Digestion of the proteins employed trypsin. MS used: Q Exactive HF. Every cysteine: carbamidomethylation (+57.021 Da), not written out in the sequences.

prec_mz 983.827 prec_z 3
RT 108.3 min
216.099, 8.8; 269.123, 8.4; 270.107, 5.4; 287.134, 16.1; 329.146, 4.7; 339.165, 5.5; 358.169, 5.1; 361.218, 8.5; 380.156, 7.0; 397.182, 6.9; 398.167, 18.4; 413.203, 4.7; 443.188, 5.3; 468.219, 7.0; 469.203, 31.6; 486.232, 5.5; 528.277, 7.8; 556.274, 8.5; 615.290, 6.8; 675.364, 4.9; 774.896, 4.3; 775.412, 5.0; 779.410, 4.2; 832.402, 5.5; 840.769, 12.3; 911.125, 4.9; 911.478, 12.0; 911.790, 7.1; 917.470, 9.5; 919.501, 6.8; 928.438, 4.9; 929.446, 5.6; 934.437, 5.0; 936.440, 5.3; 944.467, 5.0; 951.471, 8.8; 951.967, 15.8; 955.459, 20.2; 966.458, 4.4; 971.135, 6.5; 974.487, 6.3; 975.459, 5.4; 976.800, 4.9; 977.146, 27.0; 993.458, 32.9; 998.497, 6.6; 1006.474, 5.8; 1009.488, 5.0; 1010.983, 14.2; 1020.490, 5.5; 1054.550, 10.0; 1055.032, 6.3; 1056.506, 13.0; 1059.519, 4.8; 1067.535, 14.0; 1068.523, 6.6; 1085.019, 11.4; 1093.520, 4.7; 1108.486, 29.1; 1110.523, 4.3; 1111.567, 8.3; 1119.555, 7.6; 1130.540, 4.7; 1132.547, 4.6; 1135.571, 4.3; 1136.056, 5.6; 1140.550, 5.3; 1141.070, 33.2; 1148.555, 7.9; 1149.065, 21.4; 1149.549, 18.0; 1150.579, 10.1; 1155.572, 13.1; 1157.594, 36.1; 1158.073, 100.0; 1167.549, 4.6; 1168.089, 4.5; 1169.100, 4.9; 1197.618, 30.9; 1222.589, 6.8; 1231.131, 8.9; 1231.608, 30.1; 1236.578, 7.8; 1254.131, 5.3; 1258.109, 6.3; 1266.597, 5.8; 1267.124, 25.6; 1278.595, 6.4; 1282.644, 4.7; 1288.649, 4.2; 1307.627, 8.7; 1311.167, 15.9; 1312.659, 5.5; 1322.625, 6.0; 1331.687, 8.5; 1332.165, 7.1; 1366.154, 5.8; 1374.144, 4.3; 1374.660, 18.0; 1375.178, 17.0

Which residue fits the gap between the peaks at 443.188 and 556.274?
Delta = 113.086; match: leucine or isoleucine (L/I) (residue mass 113.084).

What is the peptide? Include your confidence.
- AEQGGIIFIDEIDKIAKN(deam)GGASSSADVSR - 99%

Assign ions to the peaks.
361.218,y3
936.440,y10
993.458,y11
1108.486,y12
1236.578,y13
1307.627,y14
774.896,y16++
832.402,y17++
1010.983,y20++
1067.535,y21++
1141.070,y22++
1197.618,y23++
1254.131,y24++
1282.644,y25++
1311.167,y26++
1375.178,y27++
329.146,b3
443.188,b5
556.274,b6
975.459,y11-H2O
944.467,y19-H2O++
1132.547,y22-NH3++
1155.572,b11-H2O
528.277,a6
216.099,internal GAS
358.169,internal KN(deam)GG

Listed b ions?
b3, b5 and b6.

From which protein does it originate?
ATP-dependent protease ATPase subunit HslU (hslU, A0ABM5LW89), residues 270 to 298.

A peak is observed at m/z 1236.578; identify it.
That peak, m/z 1236.578, is y13: the last 13 residues (KNGGASSSADVSR), charge 1+.